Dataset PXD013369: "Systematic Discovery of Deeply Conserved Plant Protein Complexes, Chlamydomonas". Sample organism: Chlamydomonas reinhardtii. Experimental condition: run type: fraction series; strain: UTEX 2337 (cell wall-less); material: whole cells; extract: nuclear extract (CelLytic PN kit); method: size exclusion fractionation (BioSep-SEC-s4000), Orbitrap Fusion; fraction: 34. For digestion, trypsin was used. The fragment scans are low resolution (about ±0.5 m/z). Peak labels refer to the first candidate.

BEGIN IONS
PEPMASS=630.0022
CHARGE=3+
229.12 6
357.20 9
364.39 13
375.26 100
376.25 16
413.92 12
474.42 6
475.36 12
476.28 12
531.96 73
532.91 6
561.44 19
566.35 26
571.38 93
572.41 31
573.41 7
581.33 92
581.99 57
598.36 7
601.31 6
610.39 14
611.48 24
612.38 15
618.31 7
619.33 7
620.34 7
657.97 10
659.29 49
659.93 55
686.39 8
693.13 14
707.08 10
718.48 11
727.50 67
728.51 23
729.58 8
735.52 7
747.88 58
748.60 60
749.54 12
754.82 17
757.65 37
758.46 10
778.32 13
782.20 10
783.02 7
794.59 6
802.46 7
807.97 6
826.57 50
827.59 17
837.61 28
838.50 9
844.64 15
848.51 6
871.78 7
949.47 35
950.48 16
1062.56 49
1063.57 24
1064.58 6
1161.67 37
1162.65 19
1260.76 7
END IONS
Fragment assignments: y3 375.26, y4 474.42, y5 571.38, y7 727.50, y7++ 364.39, y8 826.57, y8++ 413.92, y13++ 707.08, y15++ 837.61, b4 476.28, b7 802.46, b8 949.47, b8++ 475.36, b9 1062.56, b9++ 531.96, b10 1161.67, b10++ 581.33, b11 1260.76, b12++ 659.29, b14++ 757.65, b16++ 871.78, y3-H2O 357.20, y6-H2O 610.39, b14-H2O++ 748.60, y3 iso1 376.25, y5 iso1 572.41, y7 iso1 728.51, y8 iso1 827.59, b8 iso1 950.48, b9 iso1 1063.57, b10 iso1 1162.65
Call: TIFNPDNFIVVGPVPMK
Confidence: 99%
Modified residues: none | Error: -6.2 ppm | Explained intensity: 68% | Neutral mass: 1886.985 Da | Order taken from the database: T1-I2, F3-N4, P5-N7, P15-M16